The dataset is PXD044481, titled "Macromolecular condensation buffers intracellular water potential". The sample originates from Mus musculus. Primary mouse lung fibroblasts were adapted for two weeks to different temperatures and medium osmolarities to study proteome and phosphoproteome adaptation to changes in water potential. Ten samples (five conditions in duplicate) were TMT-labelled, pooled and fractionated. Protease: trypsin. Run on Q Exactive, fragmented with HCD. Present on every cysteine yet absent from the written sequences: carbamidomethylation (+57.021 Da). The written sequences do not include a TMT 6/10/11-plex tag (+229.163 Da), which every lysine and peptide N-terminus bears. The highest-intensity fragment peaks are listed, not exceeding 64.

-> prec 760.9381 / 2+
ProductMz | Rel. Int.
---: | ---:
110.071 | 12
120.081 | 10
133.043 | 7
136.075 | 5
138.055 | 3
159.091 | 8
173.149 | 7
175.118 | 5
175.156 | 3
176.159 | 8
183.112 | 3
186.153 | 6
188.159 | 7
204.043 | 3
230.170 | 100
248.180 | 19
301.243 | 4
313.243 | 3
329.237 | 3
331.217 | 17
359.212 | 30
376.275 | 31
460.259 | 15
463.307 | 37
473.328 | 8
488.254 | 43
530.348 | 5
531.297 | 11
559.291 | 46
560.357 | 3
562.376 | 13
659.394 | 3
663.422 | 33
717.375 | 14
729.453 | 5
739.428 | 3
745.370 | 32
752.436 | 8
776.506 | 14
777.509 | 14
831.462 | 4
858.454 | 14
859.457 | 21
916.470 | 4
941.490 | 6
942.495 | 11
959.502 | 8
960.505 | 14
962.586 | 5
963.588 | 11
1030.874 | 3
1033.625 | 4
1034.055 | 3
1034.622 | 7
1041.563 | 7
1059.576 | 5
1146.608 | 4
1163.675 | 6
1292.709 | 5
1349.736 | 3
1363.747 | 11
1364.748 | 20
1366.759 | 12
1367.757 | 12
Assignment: EEAWITVSK
Conf.: almost certain, 99%
Bond coverage: 8 of 8; Protein match: Cytochrome P450 20A1 (Cyp20a1, Q8BKE6); Observed mass: 1519.862 Da; Order not shown by the fragments: none
Explained peaks:
- y1, 376.275
- y2, 463.307
- y3, 562.376
- y4, 663.422
- y5, 776.506
- y6, 962.586
- y7, 1033.625
- b1, 359.212
- b2, 488.254
- b3, 559.291
- b4, 745.370
- b5, 858.454
- b6, 959.502
- b6-H2O, 941.490
- a1, 331.217
- a2, 460.259
- a3, 531.297
- a4, 717.375
- imm(W), 159.091
- whole tag, 230.170